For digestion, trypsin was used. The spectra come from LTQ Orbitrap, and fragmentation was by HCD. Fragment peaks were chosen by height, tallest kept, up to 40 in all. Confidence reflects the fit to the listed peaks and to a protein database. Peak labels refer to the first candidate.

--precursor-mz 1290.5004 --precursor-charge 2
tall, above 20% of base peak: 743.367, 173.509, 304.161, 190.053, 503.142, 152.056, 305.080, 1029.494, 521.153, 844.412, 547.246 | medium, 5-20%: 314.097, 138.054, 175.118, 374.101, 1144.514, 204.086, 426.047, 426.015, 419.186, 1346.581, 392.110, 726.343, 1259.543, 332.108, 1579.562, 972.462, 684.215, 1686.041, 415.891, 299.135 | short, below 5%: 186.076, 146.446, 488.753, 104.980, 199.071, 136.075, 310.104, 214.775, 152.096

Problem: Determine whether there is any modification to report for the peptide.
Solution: Yes, acetylation on the N-terminus and oxidation on M1.

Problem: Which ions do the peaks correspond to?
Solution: 175.12 = y1 +R, 304.16 = y2 +E, 419.19 = y3 +D, 547.25 = y4 +Q, 743.37 = y6 +PV, 844.41 = y7 +T, 972.46 = y9 +GA, 1029.49 = y10 +G, 1144.51 = y11 +D, 1259.54 = y12 +D, 1346.58 = y13 +S, 190.05 = b1 +(ac)-M(ox), 305.08 = b2 +D, 392.11 = b3 +S, 521.15 = b4 +E, 684.22 = b5 +Y, 726.34 = y6-NH3, 374.10 = b3-H2O, 503.14 = b4-H2O, 314.10 = internal DSE-H2O, 332.11 = internal DSE, 136.08 = imm. Y

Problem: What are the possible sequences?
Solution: (ac)-M(ox)DSEYYSGDQSDDGGATPVQDER
Confidence in the match: 0.99